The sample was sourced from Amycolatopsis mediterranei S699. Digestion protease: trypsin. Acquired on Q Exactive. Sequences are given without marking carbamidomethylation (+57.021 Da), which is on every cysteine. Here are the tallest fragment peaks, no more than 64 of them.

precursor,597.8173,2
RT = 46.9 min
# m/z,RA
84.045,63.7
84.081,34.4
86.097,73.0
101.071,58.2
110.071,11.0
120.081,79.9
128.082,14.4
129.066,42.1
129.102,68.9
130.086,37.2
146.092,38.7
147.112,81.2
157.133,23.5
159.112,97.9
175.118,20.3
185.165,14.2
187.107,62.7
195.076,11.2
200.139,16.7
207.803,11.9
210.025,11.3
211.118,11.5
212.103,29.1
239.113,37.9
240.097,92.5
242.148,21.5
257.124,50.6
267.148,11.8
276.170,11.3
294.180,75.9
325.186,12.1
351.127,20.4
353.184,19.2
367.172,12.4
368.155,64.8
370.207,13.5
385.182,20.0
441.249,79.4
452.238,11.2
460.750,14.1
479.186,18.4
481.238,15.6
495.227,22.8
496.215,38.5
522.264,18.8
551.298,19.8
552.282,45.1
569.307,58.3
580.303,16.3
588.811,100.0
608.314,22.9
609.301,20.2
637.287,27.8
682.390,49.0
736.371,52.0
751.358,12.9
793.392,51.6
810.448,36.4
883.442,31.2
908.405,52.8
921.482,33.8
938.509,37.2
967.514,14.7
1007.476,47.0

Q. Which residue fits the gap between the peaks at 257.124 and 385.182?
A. Gap: 128.058 | Match: glutamine (Q) | Residue mass: 128.059

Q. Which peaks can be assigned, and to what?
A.
147.112,y1+
294.180,y2+
441.249,y3+
569.307,y4+
682.390,y5+
810.448,y6+
938.509,y7+
257.124,b2+
385.182,b3+
129.102,y1-H2O+
130.086,y1-NH3+
276.170,y2-H2O+
551.298,y4-H2O+
552.282,y4-NH3+
921.482,y7-NH3+
239.113,b2-H2O+
240.097,b2-NH3+
367.172,b3-H2O+
368.155,b3-NH3+
495.227,b4-H2O+
496.215,b4-NH3+
608.314,b5-H2O+
609.301,b5-NH3+
736.371,b6-H2O+
883.442,b7-H2O+
101.071,a1+
588.811,precursor-H2O++
242.148,internal QI
370.207,internal QQI
84.045,imm. Q-NH3
84.081,imm. K-NH3
86.097,imm. L/I
120.081,imm. F

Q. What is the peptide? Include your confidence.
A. QQQQIQFFK (99%)

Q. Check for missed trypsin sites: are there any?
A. None present.

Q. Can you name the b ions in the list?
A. b2 and b3.

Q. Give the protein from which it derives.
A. DoxX family protein (RAM_47365, A0A9R0UGY9), residues 106 to 114.